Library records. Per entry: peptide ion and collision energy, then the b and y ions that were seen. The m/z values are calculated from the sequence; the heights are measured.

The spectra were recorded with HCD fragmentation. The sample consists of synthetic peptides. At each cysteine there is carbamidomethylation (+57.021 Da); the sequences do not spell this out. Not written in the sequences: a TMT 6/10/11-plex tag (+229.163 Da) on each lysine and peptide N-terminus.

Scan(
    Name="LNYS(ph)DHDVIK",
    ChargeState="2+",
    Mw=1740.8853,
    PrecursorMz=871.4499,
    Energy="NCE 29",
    ions={343.2543: (22.0, "b1"), 376.2757: (100.0, "y1"), 457.2972: (25.0, "b2"), 489.3598: (20.0, "y2"), 588.4282: (36.0, "y3"), 620.3605: (9.0, "b3"), 703.4551: (8.0, "y4"), 840.5141: (36.0, "y5"), 902.3858: (10.0, "b5"), 955.5410: (8.0, "y6"), 1154.4717: (4.0, "b7"), 1366.6241: (11.0, "b9")}
)

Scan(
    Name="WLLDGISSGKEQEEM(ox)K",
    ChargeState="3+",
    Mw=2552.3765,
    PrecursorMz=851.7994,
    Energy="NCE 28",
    ions={376.2757: (25.0, "y1"), 416.2495: (75.0, "b1"), 529.3336: (50.0, "b2"), 642.4177: (25.0, "b3"), 757.4446: (100.0, "b4"), 758.4504: (50.0, "b10++"), 813.9241: (25.0, "y10++"), 822.9717: (25.0, "b11++"), 898.9769: (75.0, "y12++")}
)

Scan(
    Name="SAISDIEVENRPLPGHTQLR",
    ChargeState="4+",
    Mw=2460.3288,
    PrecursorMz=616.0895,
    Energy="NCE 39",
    ions={175.1190: (42.0, "y1"), 288.2030: (2.0, "y2"), 317.2022: (5.0, "b1"), 327.6877: (3.0, "y5++"), 388.2393: (39.0, "b2"), 404.7249: (4.0, "y7++"), 416.2616: (5.0, "y3"), 501.3234: (24.0, "b3"), 517.3093: (16.0, "y4"), 587.8438: (3.0, "y10++"), 588.3555: (12.0, "b4"), 644.8653: (19.0, "y11++"), 654.3682: (5.0, "y5"), 703.3824: (100.0, "b5"), 709.3866: (25.0, "y12++"), 711.3896: (10.0, "y6"), 722.3857: (3.0, "b11++"), 758.9208: (37.0, "y13++"), 808.4424: (18.0, "y7"), 816.4664: (9.0, "b6"), 823.4421: (43.0, "y14++"), 827.4541: (3.0, "b13++"), 879.9841: (4.0, "y15++"), 904.4912: (10.0, "b15++"), 937.4976: (5.0, "y16++"), 945.5090: (9.0, "b7"), 981.0136: (3.0, "y17++"), 1018.5792: (15.0, "y9")}
)

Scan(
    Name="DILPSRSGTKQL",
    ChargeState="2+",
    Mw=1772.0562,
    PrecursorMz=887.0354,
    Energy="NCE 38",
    ions={345.1971: (51.0, "b1"), 458.2812: (40.0, "b2"), 571.3653: (42.0, "b3"), 601.8564: (14.0, "y9++"), 617.4184: (5.0, "y3"), 658.3984: (17.0, "y10++"), 714.9404: (100.0, "y11++"), 757.4587: (15.0, "b10++"), 821.4880: (20.0, "b11++"), 862.5195: (16.0, "y6"), 1202.7054: (32.0, "y9"), 1315.7896: (9.0, "y10"), 1428.8735: (14.0, "y11")}
)

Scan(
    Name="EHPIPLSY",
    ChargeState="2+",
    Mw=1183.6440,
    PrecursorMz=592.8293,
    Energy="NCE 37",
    ions={182.0812: (10.0, "y1"), 269.1132: (16.0, "y2"), 353.7079: (9.0, "b4++"), 359.2128: (24.0, "b1"), 382.1973: (3.0, "y3"), 479.2500: (14.0, "y4"), 496.2717: (100.0, "b2"), 592.3341: (2.0, "y5"), 593.3245: (38.0, "b3"), 706.4086: (48.0, "b4"), 916.5453: (1.0, "b6")}
)

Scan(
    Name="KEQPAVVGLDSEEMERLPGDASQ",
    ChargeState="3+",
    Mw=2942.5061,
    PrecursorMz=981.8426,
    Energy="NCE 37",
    ions={147.0764: (6.0, "y1"), 234.1084: (5.0, "y2"), 294.2177: (2.0, "b1++"), 358.7390: (15.0, "b2++"), 422.7683: (34.0, "b3++"), 471.2946: (19.0, "b4++"), 506.8132: (100.0, "b5++"), 556.3474: (62.0, "b6++"), 574.2467: (11.0, "y6"), 587.4281: (4.0, "b1"), 605.8817: (20.0, "b7++"), 634.3923: (20.0, "b8++"), 690.9344: (3.0, "b9++"), 716.4707: (5.0, "b2"), 748.4479: (9.0, "b10++"), 791.9639: (2.0, "b11++"), 843.4319: (4.0, "y8"), 844.5293: (8.0, "b3"), 856.4852: (2.0, "b12++"), 921.0065: (2.0, "b13++"), 972.4745: (2.0, "y9"), 1012.6191: (5.0, "b5"), 1103.5150: (4.0, "y10"), 1111.6876: (5.0, "b6"), 1129.0985: (3.0, "b16++"), 1210.7560: (2.0, "b7"), 1232.5576: (3.0, "y11"), 1267.7775: (1.0, "b8"), 1320.1912: (2.0, "b20++"), 1361.6002: (1.0, "y12"), 1448.6322: (5.0, "y13"), 1563.6592: (2.0, "y14"), 1733.7646: (2.0, "y16")}
)

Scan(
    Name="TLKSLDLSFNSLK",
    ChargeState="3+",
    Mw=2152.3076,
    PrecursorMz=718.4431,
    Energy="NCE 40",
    ions={331.2179: (10.0, "b1"), 376.2757: (33.0, "y1"), 401.2836: (6.0, "b3++"), 444.3019: (7.0, "b2"), 444.7996: (11.0, "b4++"), 489.3598: (13.0, "y2"), 501.3416: (8.0, "b5++"), 558.8551: (100.0, "b6++"), 576.3918: (20.0, "y3"), 615.3971: (14.0, "b7++"), 658.9131: (20.0, "b8++"), 690.4348: (19.0, "y4"), 732.4473: (5.0, "b9++"), 789.4688: (10.0, "b10++"), 801.5599: (3.0, "b3"), 832.9848: (5.0, "b11++"), 837.5032: (11.0, "y5"), 855.5137: (2.0, "y11++"), 888.5919: (4.0, "b4"), 912.0558: (3.0, "y12++"), 924.5352: (14.0, "y6"), 1001.6760: (2.0, "b5"), 1037.6193: (16.0, "y7"), 1116.7029: (11.0, "b6"), 1152.6462: (6.0, "y8"), 1229.7870: (3.0, "b7"), 1265.7302: (2.0, "y9"), 1316.8190: (3.0, "b8"), 1352.7623: (4.0, "y10"), 1577.9303: (1.0, "b10")}
)

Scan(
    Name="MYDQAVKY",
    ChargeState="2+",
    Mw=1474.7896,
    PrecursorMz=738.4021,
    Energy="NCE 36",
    ions={361.2107: (39.0, "b1"), 524.2740: (13.0, "b2"), 539.3391: (50.0, "y2"), 638.4075: (22.0, "y3"), 639.3010: (100.0, "b3"), 647.8651: (18.0, "b7++"), 709.4446: (24.0, "y4"), 767.3596: (34.0, "b4"), 837.5032: (44.0, "y5"), 838.3967: (42.0, "b5"), 937.4651: (35.0, "b6"), 952.5301: (24.0, "y6"), 1115.5934: (25.0, "y7")}
)

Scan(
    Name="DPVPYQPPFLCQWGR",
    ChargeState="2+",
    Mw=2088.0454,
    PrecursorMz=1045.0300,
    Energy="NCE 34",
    ions={175.1190: (4.0, "y1"), 232.1404: (2.0, "y2"), 345.1971: (100.0, "b1"), 418.2197: (3.0, "y3"), 442.2499: (26.0, "b2"), 541.3184: (81.0, "b3"), 546.2783: (2.0, "y4"), 580.7871: (7.0, "y9++"), 638.3711: (3.0, "b4"), 706.3090: (2.0, "y5"), 774.8745: (3.0, "y12++"), 801.4344: (10.0, "b5"), 819.3930: (1.0, "y6"), 929.4930: (29.0, "b6"), 966.4614: (1.0, "y7"), 1063.5142: (5.0, "y8"), 1160.5670: (36.0, "y9"), 1288.6255: (4.0, "y10"), 1451.6888: (2.0, "y11"), 1548.7416: (18.0, "y12"), 1744.8628: (6.0, "y14")}
)